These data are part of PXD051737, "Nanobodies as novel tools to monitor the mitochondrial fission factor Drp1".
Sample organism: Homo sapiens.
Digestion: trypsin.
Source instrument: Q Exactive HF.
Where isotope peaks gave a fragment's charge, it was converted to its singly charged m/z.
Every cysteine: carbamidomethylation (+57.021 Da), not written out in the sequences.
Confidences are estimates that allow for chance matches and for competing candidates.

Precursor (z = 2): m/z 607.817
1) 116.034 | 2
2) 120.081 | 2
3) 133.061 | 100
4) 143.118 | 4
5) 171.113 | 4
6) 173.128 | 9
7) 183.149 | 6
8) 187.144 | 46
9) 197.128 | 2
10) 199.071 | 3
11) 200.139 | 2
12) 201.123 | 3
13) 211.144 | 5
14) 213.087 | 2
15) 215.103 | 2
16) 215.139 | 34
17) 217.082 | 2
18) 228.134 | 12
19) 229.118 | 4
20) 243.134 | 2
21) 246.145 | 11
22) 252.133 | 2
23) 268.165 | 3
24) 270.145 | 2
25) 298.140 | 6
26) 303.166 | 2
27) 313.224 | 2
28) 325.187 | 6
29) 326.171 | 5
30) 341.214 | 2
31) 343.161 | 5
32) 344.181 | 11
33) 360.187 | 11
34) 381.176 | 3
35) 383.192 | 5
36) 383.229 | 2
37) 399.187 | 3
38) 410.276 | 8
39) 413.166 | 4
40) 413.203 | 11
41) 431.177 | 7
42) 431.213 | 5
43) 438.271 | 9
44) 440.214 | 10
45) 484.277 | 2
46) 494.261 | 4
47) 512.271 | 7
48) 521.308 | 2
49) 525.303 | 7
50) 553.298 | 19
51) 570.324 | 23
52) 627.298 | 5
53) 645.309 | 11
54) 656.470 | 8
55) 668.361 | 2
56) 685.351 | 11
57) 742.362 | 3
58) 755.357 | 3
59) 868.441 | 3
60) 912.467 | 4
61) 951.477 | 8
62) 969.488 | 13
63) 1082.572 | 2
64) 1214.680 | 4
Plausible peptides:
- TLESVDPLGGLN (secure)
PTMs: none | Formula: C52H87N13O20 | Theoretical neutral mass: 1213.6190 Da | Matched intensity: 82% | From protein: Dynamin-1-like protein (DNM1L, O00429) | Measured neutral mass: 1213.619 Da | Cleavage: one end was not made by the enzyme
Ion assignments:
133.061,y1
246.145,y2
303.166,y3
360.187,y4
570.324,y6
685.351,y7
215.139,b2
344.181,b3
431.213,b4
645.309,b6
742.362,b7
912.467,b9
969.488,b10
1082.572,b11
116.034,y1-NH3
228.134,y2-H2O
229.118,y2-NH3
343.161,y4-NH3
553.298,y6-NH3
197.128,b2-H2O
326.171,b3-H2O
413.203,b4-H2O
512.271,b5-H2O
627.298,b6-H2O
951.477,b10-H2O
187.144,a2
143.118,internal-LG-CO
171.113,internal-LG
183.149,internal-PL-CO
199.071,internal-ES-H2O
211.144,internal-PL
213.087,internal-DP
215.103,internal-VD
217.082,internal-ES
243.134,internal-LE
268.165,internal-PLG
325.187,internal-PLGG
383.192,internal-DPLG
399.187,internal-SVDP
431.177,internal-ESVD
438.271,internal-PLGGL